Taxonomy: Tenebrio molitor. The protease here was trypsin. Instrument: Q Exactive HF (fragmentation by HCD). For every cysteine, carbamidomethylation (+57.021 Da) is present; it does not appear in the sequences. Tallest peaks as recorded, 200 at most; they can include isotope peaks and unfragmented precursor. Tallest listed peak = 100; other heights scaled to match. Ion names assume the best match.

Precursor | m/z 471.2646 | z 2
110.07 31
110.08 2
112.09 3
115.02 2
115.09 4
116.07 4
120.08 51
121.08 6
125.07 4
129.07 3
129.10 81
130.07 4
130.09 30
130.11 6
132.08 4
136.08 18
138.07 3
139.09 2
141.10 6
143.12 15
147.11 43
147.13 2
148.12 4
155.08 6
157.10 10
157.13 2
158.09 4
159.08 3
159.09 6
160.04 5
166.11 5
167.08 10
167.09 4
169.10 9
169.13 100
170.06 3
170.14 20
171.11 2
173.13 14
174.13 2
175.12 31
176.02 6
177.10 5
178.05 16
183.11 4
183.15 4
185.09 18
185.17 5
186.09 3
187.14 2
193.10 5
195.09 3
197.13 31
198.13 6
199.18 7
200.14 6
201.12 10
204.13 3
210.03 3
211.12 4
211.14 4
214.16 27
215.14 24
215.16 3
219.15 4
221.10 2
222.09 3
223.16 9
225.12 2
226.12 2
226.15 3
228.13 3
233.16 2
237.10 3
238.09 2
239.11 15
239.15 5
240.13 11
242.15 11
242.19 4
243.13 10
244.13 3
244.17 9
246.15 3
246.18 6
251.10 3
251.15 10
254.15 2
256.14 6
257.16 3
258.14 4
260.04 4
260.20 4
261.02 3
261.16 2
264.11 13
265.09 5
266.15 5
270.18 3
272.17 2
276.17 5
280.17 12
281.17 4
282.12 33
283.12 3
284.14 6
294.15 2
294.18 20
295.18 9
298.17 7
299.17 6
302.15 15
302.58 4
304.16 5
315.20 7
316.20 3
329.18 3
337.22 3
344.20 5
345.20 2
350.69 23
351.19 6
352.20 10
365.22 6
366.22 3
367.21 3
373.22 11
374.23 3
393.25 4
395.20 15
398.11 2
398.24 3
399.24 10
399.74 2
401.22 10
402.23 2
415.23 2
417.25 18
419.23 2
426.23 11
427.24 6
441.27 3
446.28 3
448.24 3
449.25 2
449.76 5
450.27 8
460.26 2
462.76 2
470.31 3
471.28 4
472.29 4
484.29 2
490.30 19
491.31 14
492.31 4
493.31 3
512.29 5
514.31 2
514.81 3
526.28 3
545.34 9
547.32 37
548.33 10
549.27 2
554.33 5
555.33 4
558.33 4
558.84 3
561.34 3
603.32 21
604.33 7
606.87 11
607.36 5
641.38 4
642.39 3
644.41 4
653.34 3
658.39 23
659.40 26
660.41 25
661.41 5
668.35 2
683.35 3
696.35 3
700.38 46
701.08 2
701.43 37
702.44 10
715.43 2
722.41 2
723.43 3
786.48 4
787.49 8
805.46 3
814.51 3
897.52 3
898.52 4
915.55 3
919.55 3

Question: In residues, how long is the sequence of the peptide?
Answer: Residues: 8.

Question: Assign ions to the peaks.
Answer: 147.11 [y1], 246.18 [y2], 393.25 [y3], 450.27 [y4], 547.32 [y5], 399.24 [y7^2+], 282.12 [b2], 395.20 [b3], 549.27 [b5], 696.35 [b6], 129.10 [y1-18], 130.09 [y1-17], 264.11 [b2-18], 367.21 [a3], 668.35 [a6], 302.15 [internal PGF], 401.22 [internal PGFV], 415.23 [internal LPGF], 110.07 [Imm-H], 120.08 [Imm-F], 121.08 [Imm-F iso1], 130.11 [y1-18 iso1], 148.12 [y1 iso1], 283.12 [b2 iso1], 399.74 [y7^2+ iso1], 548.33 [y5 iso1]

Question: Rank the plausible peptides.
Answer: [Carbamyl]-THLPGFVK
ID confidence: very likely
Competing matches: none found

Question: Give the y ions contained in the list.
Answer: y1, y2, y3, y4, y5 and y7.

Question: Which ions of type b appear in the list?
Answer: b2, b3, b5 and b6.

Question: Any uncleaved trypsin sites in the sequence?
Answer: Zero.